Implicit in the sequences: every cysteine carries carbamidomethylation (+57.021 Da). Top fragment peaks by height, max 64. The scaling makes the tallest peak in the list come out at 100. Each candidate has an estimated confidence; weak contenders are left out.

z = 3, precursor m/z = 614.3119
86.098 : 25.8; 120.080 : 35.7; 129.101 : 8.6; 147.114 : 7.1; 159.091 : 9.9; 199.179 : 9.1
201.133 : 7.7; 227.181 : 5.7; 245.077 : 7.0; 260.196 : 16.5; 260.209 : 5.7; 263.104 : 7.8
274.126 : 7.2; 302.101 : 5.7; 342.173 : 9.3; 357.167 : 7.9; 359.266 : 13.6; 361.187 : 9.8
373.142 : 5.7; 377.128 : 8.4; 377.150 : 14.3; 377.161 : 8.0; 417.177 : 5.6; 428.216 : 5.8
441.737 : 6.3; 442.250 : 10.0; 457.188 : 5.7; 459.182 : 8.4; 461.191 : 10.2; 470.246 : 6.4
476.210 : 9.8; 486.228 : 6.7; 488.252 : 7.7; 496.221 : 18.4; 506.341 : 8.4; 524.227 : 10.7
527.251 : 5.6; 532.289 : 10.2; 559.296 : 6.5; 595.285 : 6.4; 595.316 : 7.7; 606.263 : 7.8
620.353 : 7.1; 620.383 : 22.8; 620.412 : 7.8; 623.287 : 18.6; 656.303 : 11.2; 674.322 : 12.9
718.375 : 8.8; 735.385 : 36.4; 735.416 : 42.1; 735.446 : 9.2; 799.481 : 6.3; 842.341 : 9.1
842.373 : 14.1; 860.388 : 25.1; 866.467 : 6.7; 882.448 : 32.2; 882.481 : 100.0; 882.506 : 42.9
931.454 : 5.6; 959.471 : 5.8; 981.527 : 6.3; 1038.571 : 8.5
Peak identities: {"y1 +K": 147.114, "y2 +L": 260.196, "y3 +V": 359.266, "y4 +F": 506.341, "y5 +N": 620.383, "y6 +D": 735.416, "y7 +F": 882.481, "y7^2": 441.737, "y8 +V": 981.527, "y9 +G": 1038.571, "b4": 488.252, "b5 +A": 559.296, "b6 +D": 674.322, "b8 +EG": 860.388, "b9 +V": 959.471, "y6-NH3": 718.375, "b4-H2O": 470.246, "b6-H2O": 656.303, "b8-H2O": 842.373, "internal FD": 263.104, "internal DEG": 302.101, "internal ADEG": 373.142, "internal FDN": 377.150, "imm(L/I)": 86.098, "imm(F)": 120.080, "imm(W)": 159.091}
ID: LSWTADEGVFDNFVLK (prob. 99%)
Monoisotopic mass: 1839.9043 Da | Error: +5.2 ppm | Explained intensity: 52% | Cleavages seen: 12 of 15 | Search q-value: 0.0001 | Species: Homo sapiens | Order taken from the database: L1-T4

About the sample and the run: Source organism: Homo sapiens. The proteins underwent trypsin digestion. Instrument = TripleTOF 5600.